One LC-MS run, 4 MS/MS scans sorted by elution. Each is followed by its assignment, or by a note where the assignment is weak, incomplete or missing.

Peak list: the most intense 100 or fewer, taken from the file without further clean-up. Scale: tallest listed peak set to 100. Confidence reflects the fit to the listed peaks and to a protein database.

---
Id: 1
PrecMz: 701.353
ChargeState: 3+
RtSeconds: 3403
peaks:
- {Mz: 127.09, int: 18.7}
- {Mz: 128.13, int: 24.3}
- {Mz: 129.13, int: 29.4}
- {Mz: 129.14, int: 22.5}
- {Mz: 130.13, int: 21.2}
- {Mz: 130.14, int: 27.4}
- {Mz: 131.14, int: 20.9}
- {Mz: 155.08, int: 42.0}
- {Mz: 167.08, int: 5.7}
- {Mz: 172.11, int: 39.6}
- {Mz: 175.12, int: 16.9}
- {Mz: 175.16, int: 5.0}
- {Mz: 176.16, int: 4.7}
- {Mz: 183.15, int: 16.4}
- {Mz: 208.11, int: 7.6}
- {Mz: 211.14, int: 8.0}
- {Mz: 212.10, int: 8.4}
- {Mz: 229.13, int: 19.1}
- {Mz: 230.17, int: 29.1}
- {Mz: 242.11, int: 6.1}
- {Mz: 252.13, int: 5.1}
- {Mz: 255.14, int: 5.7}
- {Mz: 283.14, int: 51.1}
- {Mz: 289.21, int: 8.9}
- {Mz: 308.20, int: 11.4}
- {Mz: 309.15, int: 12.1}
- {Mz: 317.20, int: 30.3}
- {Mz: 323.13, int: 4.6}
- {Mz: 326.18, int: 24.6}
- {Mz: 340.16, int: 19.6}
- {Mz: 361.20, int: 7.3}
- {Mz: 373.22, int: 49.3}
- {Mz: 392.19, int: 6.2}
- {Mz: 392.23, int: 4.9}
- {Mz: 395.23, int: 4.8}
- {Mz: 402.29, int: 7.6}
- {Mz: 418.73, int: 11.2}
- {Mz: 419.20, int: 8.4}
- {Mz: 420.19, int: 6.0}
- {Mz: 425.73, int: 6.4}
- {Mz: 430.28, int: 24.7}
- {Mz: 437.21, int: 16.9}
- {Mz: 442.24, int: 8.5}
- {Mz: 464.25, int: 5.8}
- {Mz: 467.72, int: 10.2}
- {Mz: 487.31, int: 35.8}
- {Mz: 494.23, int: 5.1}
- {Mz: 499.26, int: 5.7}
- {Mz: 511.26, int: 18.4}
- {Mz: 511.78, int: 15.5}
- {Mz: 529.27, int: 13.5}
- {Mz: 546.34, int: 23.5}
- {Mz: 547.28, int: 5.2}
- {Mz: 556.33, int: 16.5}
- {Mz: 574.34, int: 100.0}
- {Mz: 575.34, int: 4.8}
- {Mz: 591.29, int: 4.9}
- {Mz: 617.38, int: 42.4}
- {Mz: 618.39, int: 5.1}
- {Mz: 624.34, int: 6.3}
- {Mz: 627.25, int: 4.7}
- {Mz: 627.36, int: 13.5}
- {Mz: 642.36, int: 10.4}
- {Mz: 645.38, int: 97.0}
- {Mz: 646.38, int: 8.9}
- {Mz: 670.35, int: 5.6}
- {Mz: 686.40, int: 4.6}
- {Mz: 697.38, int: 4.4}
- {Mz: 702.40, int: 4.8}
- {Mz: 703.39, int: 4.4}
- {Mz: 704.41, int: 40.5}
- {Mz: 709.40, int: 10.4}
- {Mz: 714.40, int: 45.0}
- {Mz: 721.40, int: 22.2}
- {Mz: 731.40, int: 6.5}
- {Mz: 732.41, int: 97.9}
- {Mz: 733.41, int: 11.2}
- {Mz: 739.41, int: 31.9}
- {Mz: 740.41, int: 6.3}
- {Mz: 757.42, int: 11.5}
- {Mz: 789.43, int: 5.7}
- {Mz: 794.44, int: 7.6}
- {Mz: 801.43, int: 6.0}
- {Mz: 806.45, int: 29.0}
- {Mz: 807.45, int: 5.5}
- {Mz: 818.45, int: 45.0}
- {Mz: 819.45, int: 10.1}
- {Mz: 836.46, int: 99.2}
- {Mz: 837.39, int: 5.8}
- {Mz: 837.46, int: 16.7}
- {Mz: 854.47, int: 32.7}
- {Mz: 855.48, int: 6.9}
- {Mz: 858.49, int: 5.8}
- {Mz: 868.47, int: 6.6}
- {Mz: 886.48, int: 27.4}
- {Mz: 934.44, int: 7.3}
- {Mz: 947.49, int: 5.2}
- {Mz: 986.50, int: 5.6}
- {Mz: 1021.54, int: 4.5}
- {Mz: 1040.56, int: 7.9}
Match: [+229.1629]-SLGSASPGPGQPPLSS[+79.9663]PTR, 95%
Matched intensity: 75% | Cleavages seen: 13 of 18 | Order taken from the database: P7-G8, P9-G10, P13-L14, S15-S16, P17-T18
Peak assignments: 574.34 = b4; 836.46 = y8-H3PO4; 732.41 = b6; 645.38 = b5; 283.14 = PGQ internal; 373.22 = y3; 714.40 = b6-H2O; 617.38 = a5; 155.08 = PG internal; 704.41 = a6; 487.31 = b3; 739.41 = y7-H3PO4; 317.20 = b1; 129.13 = tag reporter; 230.17 = whole tag; 886.48 = b8; 130.14 = tag reporter; 430.28 = b2; 128.13 = tag reporter; 546.34 = a4; 129.14 = tag reporter; 130.13 = tag reporter; 131.14 = tag reporter; 340.16 = GPGQ internal; 127.09 = PG-CO internal; 437.21 = PGPGQ internal; 175.12 = y1; 837.46 = y8-H3PO4 isotope; 556.33 = b4-H2O; 183.15 = PL-CO internal; 529.27 = y5-H3PO4; 627.36 = b5-H2O; 309.15 = PGPG internal; 308.20 = PPL internal; 418.73 = y8-H3PO4(2+); 733.41 = b6 isotope; 642.36 = y6-H3PO4; 467.72 = y8(2+); 646.38 = b5 isotope; 289.21 = a1; 442.24 = y4-H3PO4; 212.10 = GPG internal; 419.20 = y7(2+); 211.14 = PL internal; 1040.56 = b10; 402.29 = a2; 934.44 = y8; 868.47 = b8-H2O; 740.41 = y7-H3PO4 isotope; 242.11 = SPG internal; 858.49 = a8; 837.39 = y7; 252.13 = PGP internal; 618.39 = a5 isotope; 575.34 = b4 isotope; 395.23 = PPLS internal; 627.25 = y5; 1021.54 = y10-H3PO4

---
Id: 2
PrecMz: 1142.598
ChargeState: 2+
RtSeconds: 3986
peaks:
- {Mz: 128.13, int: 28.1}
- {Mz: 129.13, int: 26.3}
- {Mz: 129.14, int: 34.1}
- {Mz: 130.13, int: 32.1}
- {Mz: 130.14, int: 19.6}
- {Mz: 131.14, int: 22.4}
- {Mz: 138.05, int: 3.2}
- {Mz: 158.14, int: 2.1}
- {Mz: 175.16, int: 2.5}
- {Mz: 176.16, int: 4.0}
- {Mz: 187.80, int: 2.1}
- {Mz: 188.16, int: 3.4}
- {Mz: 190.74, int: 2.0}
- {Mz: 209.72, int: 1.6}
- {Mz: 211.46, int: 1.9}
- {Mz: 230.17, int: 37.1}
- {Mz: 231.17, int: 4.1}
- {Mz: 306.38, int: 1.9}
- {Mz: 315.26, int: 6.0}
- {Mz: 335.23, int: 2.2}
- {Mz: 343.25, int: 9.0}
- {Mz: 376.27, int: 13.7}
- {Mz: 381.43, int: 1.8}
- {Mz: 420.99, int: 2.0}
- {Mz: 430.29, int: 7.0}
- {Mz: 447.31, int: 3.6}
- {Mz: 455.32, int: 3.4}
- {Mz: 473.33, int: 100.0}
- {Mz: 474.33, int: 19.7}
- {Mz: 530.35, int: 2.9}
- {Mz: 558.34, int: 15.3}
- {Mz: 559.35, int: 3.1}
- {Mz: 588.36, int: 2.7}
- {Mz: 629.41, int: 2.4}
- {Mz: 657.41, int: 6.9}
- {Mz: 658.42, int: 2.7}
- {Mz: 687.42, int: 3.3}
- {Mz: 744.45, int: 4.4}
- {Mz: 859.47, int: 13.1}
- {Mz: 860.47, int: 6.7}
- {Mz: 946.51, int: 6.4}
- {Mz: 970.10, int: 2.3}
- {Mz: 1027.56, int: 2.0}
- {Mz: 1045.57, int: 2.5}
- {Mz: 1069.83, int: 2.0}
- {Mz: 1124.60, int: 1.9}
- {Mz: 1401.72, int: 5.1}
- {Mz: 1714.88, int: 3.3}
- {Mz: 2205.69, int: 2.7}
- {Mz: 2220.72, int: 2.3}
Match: [+229.1629]-LSQVSDSVS[+79.9663]GQTVVDPK[+229.1629], 70% or [+229.1629]-LSQVSDSVSGQT[+79.9663]VVDPK[+229.1629], 30%
The peaks do not settle the modification site.
Peak assignments (best match): 473.33 = y2; 230.17 = whole tag; 129.14 = tag reporter; 130.13 = tag reporter; 128.13 = tag reporter; 129.13 = tag reporter; 131.14 = tag reporter; 474.33 = y2 isotope; 130.14 = tag reporter; 558.34 = b3; 376.27 = y1; 859.47 = b6; 343.25 = b1; 430.29 = b2; 657.41 = b4; 860.47 = b6 isotope; 946.51 = b7; 315.26 = a1; 744.45 = b5; 231.17 = whole tag isotope; 455.32 = y2-H2O; 687.42 = y4; 559.35 = b3 isotope; 530.35 = a3; 658.42 = b4 isotope; 588.36 = y3; 1045.57 = b8; 629.41 = a4; 1027.56 = b8-H2O

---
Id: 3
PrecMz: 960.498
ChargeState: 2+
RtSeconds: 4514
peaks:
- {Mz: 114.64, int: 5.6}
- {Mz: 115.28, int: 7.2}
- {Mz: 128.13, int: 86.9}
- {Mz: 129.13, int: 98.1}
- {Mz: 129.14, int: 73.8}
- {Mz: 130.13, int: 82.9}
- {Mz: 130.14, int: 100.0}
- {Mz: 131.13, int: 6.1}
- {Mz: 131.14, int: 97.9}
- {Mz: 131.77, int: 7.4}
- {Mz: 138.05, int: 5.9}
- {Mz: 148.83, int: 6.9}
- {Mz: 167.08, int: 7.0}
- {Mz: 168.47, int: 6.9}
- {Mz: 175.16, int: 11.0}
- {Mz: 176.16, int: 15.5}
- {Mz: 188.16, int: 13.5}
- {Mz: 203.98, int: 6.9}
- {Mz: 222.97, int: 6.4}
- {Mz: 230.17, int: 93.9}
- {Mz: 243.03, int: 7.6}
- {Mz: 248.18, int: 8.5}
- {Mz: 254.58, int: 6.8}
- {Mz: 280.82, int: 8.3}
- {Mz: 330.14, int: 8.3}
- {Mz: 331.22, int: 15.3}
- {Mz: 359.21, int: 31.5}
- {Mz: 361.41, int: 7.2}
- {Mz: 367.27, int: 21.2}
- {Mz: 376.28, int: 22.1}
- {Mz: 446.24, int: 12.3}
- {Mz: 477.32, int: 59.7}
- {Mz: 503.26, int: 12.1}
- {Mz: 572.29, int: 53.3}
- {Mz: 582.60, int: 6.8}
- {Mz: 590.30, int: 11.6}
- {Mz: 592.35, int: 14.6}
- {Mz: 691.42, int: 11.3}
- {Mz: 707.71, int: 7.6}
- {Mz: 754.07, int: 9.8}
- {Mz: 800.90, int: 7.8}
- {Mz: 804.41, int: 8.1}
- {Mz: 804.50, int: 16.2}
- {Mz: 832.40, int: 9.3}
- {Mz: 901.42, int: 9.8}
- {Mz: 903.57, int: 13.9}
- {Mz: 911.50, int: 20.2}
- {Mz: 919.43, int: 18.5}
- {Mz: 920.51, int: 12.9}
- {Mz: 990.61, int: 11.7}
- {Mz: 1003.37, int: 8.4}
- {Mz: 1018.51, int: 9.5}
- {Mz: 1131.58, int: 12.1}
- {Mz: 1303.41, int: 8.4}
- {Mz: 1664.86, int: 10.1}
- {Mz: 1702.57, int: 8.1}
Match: [+229.1629]-ESGS[+79.9663]PYSVLVDTK[+229.1629], 70% or [+229.1629]-ESGSPYS[+79.9663]VLVDTK[+229.1629], 20%
The peaks do not settle the modification site.
Peak assignments (best match): 130.14 = tag reporter; 129.13 = tag reporter; 131.14 = tag reporter; 230.17 = whole tag; 128.13 = tag reporter; 130.13 = tag reporter; 129.14 = tag reporter; 477.32 = y2; 572.29 = b4-H3PO4; 359.21 = b1; 376.28 = y1; 911.50 = p-H3PO4(2+); 919.43 = b7-H3PO4; 804.50 = y5; 331.22 = a1; 592.35 = y3; 903.57 = y6; 446.24 = b2; 503.26 = b3; 1131.58 = b9-H3PO4; 990.61 = y7; 691.42 = y4; 1018.51 = b8-H3PO4; 832.40 = b6-H3PO4; 131.13 = tag reporter

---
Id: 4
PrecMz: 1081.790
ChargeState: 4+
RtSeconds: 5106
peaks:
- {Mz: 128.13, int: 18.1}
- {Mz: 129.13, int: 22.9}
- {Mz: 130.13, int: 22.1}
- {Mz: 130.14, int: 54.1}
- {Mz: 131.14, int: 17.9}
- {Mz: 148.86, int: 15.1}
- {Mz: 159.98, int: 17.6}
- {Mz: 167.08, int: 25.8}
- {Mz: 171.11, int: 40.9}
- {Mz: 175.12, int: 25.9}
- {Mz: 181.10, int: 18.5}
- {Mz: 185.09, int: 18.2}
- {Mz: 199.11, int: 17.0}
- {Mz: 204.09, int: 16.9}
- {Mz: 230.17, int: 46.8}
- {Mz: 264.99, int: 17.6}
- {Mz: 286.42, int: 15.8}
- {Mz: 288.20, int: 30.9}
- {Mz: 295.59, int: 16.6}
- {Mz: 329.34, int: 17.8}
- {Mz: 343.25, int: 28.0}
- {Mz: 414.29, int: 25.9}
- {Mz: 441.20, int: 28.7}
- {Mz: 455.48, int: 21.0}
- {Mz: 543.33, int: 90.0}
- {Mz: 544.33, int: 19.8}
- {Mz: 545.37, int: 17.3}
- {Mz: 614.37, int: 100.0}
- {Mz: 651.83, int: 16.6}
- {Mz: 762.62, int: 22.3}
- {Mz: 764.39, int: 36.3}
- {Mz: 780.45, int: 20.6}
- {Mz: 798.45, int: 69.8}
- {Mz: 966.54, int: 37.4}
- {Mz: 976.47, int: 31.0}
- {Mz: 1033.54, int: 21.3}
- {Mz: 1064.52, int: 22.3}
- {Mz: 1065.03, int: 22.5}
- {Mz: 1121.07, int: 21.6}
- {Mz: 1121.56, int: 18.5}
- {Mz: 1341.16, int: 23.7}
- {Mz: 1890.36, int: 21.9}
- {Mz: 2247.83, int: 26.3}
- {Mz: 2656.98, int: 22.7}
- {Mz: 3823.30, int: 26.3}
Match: [+229.1629]-LAEAPSPAPTPSPTPVEDLGPQTSTSPGRLS[+79.9663]PDFAEELR, 25% or [+229.1629]-LAEAPSPAPT[+79.9663]PSPTPVEDLGPQTSTSPGRLSPDFAEELR, 15% or [+229.1629]-LAEAPSPAPTPS[+79.9663]PTPVEDLGPQTSTSPGRLSPDFAEELR, 15% or [+229.1629]-LAEAPSPAPTPSPTPVEDLGPQTSTS[+79.9663]PGRLSPDFAEELR, 10%
The peaks do not settle the modification site.
Peak assignments (best match): 614.37 = b4; 543.33 = b3; 798.45 = b6; 130.14 = tag reporter; 230.17 = whole tag; 171.11 = LG internal; 966.54 = b8; 764.39 = y6; 976.47 = y8; 288.20 = y2; 441.20 = PVED internal; 343.25 = b1; 175.12 = y1; 414.29 = b2; 167.08 = PS-H2O internal; 129.13 = tag reporter; 130.13 = tag reporter; 780.45 = b6-H2O; 544.33 = b3 isotope; 181.10 = PT-H2O internal; 185.09 = PS internal; 128.13 = tag reporter; 131.14 = tag reporter; 199.11 = PT internal

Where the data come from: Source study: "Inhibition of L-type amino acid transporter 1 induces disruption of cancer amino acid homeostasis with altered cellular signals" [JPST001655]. Species of origin: Homo sapiens. Sample conditions: material: biliary tract cancer cells; strain: KKU-100; time: 30 min; extract: Fe(III)-IMAC phosphopeptide enrichment. Protease: trypsin. The instrument in this experiment was Q Exactive.